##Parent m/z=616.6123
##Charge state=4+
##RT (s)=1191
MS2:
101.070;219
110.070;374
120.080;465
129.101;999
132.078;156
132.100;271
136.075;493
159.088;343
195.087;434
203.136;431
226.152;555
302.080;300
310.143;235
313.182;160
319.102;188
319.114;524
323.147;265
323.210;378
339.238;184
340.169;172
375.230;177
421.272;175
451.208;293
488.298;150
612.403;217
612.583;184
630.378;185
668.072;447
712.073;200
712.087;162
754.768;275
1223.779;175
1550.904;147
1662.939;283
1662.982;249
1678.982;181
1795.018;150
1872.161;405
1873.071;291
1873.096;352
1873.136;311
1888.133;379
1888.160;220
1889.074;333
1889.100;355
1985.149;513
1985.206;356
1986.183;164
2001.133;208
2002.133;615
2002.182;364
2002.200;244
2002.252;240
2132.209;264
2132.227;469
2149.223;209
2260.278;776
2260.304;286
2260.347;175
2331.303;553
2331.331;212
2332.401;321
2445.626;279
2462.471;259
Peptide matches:
  LPKPPKPVSKMRMATPLLM[Oxidation]QAL, less likely
  LPKPPKPVSKMRM[Oxidation]ATPLLMQAL, less likely
  LPKPPKPVSKM[Oxidation]RMATPLLMQAL, less likely
Neutral mass: 2462.420 Da
Assignments for the first candidate: 101.070 immonium Q, 132.100 y1+, 203.136 y2+, 313.182 y3-H2O+, 339.238 b3+, 1662.939 b15+, 1873.096 b17+, 1986.183 b18+

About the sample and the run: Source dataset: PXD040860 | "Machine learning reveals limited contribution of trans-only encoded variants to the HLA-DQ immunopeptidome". The biological source of the sample is Homo sapiens. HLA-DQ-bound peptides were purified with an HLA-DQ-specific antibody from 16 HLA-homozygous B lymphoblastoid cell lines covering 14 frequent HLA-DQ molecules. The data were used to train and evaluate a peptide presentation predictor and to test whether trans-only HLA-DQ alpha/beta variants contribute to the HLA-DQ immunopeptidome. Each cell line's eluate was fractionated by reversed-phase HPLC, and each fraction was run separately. Sample conditions: run type: fraction series; strain: IHW09023; material: HLA-homozygous B lymphoblastoid cells; medium: RPMI with 15% fetal bovine serum and sodium pyruvate; extract: HLA-DQ-bound peptides (SPVL3 antibody affinity eluate); fraction: RP-HPLC fraction 24. No protease digestion was performed before the peptides were measured. Data were collected on TripleTOF 5600.